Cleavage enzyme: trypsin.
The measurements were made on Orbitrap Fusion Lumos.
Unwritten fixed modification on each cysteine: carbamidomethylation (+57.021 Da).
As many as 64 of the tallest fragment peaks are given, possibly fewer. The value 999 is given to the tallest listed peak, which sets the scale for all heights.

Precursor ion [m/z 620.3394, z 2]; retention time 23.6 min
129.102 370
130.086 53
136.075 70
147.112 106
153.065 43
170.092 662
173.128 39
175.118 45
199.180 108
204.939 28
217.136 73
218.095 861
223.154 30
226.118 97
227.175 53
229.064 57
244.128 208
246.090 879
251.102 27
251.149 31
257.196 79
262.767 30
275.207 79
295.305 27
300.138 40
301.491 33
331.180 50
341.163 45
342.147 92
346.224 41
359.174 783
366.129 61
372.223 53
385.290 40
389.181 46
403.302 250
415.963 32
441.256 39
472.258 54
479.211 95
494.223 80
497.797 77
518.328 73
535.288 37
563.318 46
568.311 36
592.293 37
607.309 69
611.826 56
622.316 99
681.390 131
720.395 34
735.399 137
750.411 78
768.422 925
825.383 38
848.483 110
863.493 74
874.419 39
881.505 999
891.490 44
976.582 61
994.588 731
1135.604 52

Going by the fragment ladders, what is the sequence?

Given a precursor m/z of 620.3394 and a charge of 2+, the neutral mass equals 1238.664 Da.

The y series is read from the C-terminus and starts from water plus a proton (19.018):
y1 147.112: +128.094 = K
y2 275.207: +128.095 = K
y3 403.302: +128.095 = K
y4 518.328: +115.026 = D
y5 681.390: +163.062 = Y
y6 768.422: +87.032 = S
y7 881.505: +113.083 = L/I
y8 994.588: +113.083 = L/I
Going from the last y ion to the whole peptide (MH+): 245.08 = maybe M + N; order not shown

Beginning at a proton (1.007), read the b ions from the N-terminus:
b2 246.090: +245.083 = maybe M + N; order not shown
b3 359.174: +113.084 = L/I
b4 472.258: +113.084 = L/I

Combined: [245.083]LLSYDKKK. These steps give only the mass of each gap. Mass does not tell L from I, so L stands for either.

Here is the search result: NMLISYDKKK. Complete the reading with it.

NM accounts for the 245.083 gap (calc. 245.083).
Calculated mass 1238.669 Da; observed 1238.664 Da.

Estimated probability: 99%
Fragment annotation: 147.112 y1, 275.207 y2, 403.302 y3, 518.328 y4, 681.390 y5, 768.422 y6, 881.505 y7, 441.256 y7^2, 994.588 y8, 497.797 y8^2, 563.318 y9^2, 246.090 b2, 359.174 b3, 472.258 b4, 129.102 y1-H2O, 130.086 y1-NH3, 257.196 y2-H2O, 385.290 y3-H2O, 750.411 y6-H2O, 863.493 y7-H2O, 976.582 y8-H2O, 229.064 b2-NH3, 341.163 b3-H2O, 342.147 b3-NH3, 218.095 a2, 331.180 a3, 611.826 prec-NH3^2, 199.180 int LI-CO, 227.175 int LI, 244.128 int DK, 251.102 int SY, 366.129 int SYD, 372.223 int DKK, 479.211 int ISYD, 494.223 int SYDK, 535.288 int YDKK, 136.075 imm Y